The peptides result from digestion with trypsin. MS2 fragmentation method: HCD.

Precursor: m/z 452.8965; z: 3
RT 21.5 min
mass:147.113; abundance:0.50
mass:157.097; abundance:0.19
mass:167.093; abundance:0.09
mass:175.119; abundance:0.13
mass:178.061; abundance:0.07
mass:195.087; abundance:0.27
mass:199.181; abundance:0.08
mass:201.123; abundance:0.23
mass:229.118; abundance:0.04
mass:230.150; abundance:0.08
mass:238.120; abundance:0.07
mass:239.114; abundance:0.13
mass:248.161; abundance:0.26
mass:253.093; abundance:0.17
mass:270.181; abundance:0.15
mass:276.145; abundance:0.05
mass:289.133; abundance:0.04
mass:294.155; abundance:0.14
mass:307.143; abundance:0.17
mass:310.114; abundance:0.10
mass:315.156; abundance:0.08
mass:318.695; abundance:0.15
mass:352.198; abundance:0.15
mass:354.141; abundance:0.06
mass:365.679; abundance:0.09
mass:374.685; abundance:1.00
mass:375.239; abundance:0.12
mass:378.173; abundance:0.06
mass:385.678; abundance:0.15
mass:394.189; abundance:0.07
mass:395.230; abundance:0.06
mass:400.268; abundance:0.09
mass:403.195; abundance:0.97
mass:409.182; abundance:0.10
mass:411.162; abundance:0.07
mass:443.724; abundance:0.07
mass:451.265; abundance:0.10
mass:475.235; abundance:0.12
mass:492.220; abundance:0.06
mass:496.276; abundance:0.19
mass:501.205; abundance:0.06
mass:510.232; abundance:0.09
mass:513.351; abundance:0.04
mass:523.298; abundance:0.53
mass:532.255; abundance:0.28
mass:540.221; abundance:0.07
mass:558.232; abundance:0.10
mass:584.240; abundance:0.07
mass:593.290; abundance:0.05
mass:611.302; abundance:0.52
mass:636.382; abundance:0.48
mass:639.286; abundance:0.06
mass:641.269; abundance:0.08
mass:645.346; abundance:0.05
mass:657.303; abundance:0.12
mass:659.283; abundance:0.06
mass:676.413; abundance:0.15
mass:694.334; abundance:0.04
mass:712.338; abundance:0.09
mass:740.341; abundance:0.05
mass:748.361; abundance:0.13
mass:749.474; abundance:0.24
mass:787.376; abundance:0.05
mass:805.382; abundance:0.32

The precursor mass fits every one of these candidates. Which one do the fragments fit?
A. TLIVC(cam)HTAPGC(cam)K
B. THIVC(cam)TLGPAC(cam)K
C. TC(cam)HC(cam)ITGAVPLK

The answer is B.

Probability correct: 99%
Fragment matches: b5 = 611.302, y1 = 147.113, y5 = 532.255, y2 = 307.143, b3 = 352.198, b2 = 239.114, y4 = 475.235, b4 = 451.265, b6 = 712.338, y4 2+ = 238.120, y6 = 645.346, b5-H2O = 593.290, y2-H2O = 289.133, b6-H2O = 694.334